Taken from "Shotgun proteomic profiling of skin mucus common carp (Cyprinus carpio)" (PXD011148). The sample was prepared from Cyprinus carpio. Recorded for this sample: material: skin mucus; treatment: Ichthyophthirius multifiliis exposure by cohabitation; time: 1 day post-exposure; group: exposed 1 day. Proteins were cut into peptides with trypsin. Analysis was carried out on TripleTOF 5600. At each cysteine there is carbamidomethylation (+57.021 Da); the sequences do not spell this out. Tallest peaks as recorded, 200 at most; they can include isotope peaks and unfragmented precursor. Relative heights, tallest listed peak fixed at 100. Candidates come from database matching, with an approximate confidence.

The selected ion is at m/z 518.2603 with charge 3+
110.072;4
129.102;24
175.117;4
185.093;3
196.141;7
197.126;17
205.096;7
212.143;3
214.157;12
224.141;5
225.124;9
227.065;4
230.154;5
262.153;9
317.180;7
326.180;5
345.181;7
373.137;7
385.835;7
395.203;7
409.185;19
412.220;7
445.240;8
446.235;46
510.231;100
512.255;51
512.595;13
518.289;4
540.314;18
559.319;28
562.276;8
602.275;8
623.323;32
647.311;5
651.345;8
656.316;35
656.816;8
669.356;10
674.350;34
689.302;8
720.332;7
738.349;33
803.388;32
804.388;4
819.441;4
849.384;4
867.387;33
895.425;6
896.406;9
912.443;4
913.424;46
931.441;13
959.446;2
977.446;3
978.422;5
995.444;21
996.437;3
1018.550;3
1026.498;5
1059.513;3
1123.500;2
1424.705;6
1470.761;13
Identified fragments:
mz,ion
175.117,y1 +R
262.153,y2 +S
409.185,y3 +M[Oxidation]
205.096,y3++
510.231,y4 +T
623.323,y5 +I
738.349,y6 +D
867.387,y7 +E
995.444,y8 +Q
562.276,y9++ +K
656.316,y11++ +ST
1424.705,y12 +L
446.235,y4-CH4SO
559.319,y5-CH4SO
674.350,y6-CH4SO
720.332,y6-H2O
803.388,y7-CH4SO
849.384,y7-H2O
931.441,y8-CH4SO
977.446,y8-H2O
978.422,y8-NH3
647.311,y11-H2O++
224.141,b2-H2O
225.124,b2-NH3
412.220,b4-H2O
540.314,b5-H2O
669.356,b6-NH3
912.443,b8-H2O
913.424,b8-NH3
1026.498,b9-NH3
214.157,a2
512.255,parent-H2O+++
317.180,internal STK
373.137,internal QED
445.240,internal STKQ
656.816,y11++ M+1
804.388,y7-CH4SO M+1
Best match: QLSTKQEDITM[Oxidation]SR (confidence 0.99)
Precursor error: +1.8 ppm
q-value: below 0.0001
Organism: Cyprinus carpio
Observed mass: 1551.759 Da
Residues the ladder does not order: S3-T4